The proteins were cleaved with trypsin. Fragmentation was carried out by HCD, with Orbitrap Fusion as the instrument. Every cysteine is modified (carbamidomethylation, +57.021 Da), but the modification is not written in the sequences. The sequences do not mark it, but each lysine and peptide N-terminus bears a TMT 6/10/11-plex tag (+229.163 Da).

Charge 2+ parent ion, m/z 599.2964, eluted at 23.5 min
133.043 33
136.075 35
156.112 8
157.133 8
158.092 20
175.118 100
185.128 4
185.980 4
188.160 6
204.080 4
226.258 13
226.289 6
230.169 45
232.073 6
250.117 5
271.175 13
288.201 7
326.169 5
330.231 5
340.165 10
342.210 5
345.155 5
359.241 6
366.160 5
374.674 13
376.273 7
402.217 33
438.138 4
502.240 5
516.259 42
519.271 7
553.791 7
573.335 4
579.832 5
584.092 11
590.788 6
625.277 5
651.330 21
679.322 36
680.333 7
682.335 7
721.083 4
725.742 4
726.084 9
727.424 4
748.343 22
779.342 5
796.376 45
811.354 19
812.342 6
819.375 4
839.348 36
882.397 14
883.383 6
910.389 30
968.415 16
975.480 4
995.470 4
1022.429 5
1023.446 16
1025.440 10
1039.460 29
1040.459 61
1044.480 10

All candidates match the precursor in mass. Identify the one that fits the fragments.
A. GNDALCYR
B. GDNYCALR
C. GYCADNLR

B

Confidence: 0.99
Peaks accounted for: 175.118 is y1; 796.376 is y6; 230.169 is intact tag; 516.259 is b3; 839.348 is b5; 679.322 is b4; 136.075 is Imm-Y; 133.043 is Imm-C(cam); 402.217 is b2; 910.389 is b6; 651.330 is a4; 158.092 is y1-NH3; 811.354 is a5; 882.397 is a6; 271.175 is y2-NH3; 157.133 is internal AL-CO; 682.335 is y5; 288.201 is y2; 519.271 is y4; 232.073 is internal CA; 590.788 is parent-NH3++; 359.241 is y3; 779.342 is y6-NH3; 502.240 is y4-NH3; 345.155 is internal CAL; 342.210 is y3-NH3; 185.128 is internal AL; 204.080 is internal CA-CO